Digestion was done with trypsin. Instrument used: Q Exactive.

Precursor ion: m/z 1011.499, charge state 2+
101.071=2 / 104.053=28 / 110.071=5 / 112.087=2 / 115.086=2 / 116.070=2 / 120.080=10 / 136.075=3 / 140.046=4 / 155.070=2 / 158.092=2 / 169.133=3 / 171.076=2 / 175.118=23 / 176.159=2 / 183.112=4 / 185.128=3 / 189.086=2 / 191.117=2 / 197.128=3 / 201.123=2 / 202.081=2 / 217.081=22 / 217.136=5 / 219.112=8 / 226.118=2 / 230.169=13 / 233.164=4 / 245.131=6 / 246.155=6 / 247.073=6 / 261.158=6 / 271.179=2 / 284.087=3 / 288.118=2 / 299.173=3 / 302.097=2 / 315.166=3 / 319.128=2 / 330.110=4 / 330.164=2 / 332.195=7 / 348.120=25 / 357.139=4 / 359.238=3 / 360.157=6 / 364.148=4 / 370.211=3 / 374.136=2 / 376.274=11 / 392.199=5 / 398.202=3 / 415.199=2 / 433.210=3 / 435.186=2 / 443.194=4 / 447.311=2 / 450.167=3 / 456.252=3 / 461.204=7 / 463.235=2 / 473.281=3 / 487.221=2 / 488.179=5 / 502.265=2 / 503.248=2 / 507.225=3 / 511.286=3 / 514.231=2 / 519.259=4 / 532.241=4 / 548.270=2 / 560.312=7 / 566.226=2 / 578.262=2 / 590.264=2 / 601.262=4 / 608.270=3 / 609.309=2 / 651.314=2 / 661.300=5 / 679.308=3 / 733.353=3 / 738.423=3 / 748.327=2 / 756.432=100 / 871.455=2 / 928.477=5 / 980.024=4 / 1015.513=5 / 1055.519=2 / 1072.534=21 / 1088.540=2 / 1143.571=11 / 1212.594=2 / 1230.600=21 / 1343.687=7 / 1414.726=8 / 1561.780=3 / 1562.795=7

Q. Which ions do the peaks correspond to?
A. 175.118 is y(1) +R; 246.155 is y(2) +A; 359.238 is y(3) +L; 473.281 is y(4) +N; 560.312 is y(5) +S; 756.432 is y(7) +PV; 871.455 is y(8) +D; 928.477 is y(9) +G; 1015.513 is y(10) +S; 1072.534 is y(11) +G; 1143.571 is y(12) +A; 1230.600 is y(13) +S; 1343.687 is y(14) +L; 1414.726 is y(15) +A; 1561.780 is y(16) +F; 217.081 is b(2) +TD; 348.120 is b(3) +M; 461.204 is b(4) +L; 608.270 is b(5) +F; 679.308 is b(6) +A; 158.092 is y(1)-17; 456.252 is y(4)-17; 738.423 is y(7)-18; 1212.594 is y(13)-18; 330.110 is b(3)-18; 443.194 is b(4)-18; 590.264 is b(5)-18; 661.300 is b(6)-18; 189.086 is a(2); 433.210 is a(4); 651.314 is a(6); 169.133 is PV-28 internal; 183.112 is LS-18 internal; 185.128 is AL internal; 191.117 is FA-28 internal; 197.128 is PV internal; 201.123 is LS internal; 202.081 is SN internal; 217.136 is ML-28 internal; 219.112 is FA internal; 233.164 is LF-28 internal; 245.131 is ML internal; 247.073 is DM internal; 261.158 is LF internal; 315.166 is SNL internal; 332.195 is LFA internal; 357.139 is SGDP internal; 360.157 is DML internal; 392.199 is MLF internal; 398.202 is PVSN internal; 463.235 is MLFA internal; 507.225 is DMLF internal; 511.286 is PVSNL internal; 104.053 is imm M; 112.087 is imm R-17; 120.080 is imm F

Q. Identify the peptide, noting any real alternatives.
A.
* TDMLFALSAGSGDPVSNLAR, firm, 99%

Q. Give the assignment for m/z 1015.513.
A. Peak m/z 1015.513 -> y(10): the last 10 residues (SGDPVSNLAR), charge 1+.

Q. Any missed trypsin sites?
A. No site was missed.

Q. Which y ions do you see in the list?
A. y1, y2, y3, y4, y5, y7, y8, y9, y10, y11, y12, y13, y14, y15 and y16.